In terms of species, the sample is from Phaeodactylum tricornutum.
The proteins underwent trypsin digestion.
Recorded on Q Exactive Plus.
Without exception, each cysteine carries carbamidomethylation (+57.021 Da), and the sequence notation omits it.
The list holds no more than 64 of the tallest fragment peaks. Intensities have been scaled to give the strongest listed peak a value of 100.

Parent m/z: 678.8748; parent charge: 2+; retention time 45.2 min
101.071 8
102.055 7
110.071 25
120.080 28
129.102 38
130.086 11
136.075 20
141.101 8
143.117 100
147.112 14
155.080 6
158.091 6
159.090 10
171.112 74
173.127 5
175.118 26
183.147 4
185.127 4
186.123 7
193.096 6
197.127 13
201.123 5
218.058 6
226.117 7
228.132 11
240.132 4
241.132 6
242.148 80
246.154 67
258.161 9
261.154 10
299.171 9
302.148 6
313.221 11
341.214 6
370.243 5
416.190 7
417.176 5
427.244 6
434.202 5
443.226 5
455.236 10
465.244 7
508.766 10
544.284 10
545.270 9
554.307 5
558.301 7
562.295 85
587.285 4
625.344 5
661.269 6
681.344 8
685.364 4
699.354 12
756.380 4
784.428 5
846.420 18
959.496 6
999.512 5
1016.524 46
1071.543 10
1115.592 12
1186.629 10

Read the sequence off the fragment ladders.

Precursor m/z = 678.8748, charge = 2+, neutral mass = 1355.735 Da.

Beginning at water plus a proton (19.018), read the y ions from the C-terminus:
y1 147.112: +128.094 = K
y2 261.154: +114.042 = N
y4 465.244: +204.090 = a gap consistent with F + G
y5 562.295: +97.051 = P
y6 699.354: +137.059 = H
y7 846.420: +147.066 = F
y8 959.496: +113.076 = L/I
y9 1016.524: +57.028 = G
y10 1115.592: +99.068 = V
y11 1186.629: +71.037 = A
Last y ion to MH+: 170.11 = a gap consistent with A + V, or G + L/I

Start at 1.007 (a proton) and follow the b series from the N-terminus:
b2 171.112: +170.105 = a gap consistent with A + V, or G + L/I
b3 242.148: +71.036 = A
b4 341.214: +99.066 = V

The steps fix <170.105>AVGLFHP<204.090>NK, where a mass stands for residues that they leave open. Mass does not tell L from I, so L stands for either.

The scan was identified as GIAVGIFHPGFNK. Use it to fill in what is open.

The gap of 170.105 is GI, calculated 170.106.
The gap of 204.090 is GF, calculated 204.090.
Its calculated mass is 1355.735 Da, and the precursor gives 1355.735.

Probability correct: 99%
Fragment annotation: 147.112 y1, 261.154 y2, 465.244 y4, 562.295 y5, 699.354 y6, 846.420 y7, 959.496 y8, 1016.524 y9, 508.766 y9^2, 1115.592 y10, 558.301 y10^2, 1186.629 y11, 171.112 b2, 242.148 b3, 341.214 b4, 129.102 y1-H2O, 130.086 y1-NH3, 545.270 y5-NH3, 143.117 a2, 313.221 a4, 155.080 int. PG, 185.127 int. IA, 228.132 int. AVG, 302.148 int. PGF, 416.190 int. PGFN, 455.236 int. GIFH, 110.071 Imm-H, 120.080 Imm-F